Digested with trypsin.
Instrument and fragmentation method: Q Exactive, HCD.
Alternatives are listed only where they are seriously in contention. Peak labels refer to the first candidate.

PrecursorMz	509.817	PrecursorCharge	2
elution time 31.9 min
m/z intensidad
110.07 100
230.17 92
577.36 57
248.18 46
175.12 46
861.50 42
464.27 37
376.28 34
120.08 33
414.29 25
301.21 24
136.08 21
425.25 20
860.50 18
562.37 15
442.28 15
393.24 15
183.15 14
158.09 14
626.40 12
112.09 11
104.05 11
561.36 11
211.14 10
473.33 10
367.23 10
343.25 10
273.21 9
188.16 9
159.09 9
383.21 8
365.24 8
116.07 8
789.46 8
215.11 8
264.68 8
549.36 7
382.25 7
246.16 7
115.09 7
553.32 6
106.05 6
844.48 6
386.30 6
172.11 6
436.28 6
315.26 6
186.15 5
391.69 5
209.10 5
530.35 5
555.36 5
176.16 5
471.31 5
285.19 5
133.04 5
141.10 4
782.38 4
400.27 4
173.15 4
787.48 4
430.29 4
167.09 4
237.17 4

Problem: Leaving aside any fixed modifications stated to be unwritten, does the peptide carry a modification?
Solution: Yes, this peptide has a TMT 6/10/11-plex tag on the N-terminus.

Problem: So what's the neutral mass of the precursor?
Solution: 1017.619 Da, i.e. (m/z − 1.00728) × 2.

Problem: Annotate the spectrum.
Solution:
175.12: y1
442.28: y4
555.36: y5
626.40: y6
393.24: b1
464.27: b2
577.36: b3
787.48: b5
158.09: y1-NH3
215.11: y2-NH3
425.25: y4-NH3
365.24: a1
436.28: a2
549.36: a3
112.09: immonium R-NH3
136.08: immonium Y
230.17: tag ion

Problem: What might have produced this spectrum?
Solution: [TMT6plex]-YALPLGR
Probability: 0.95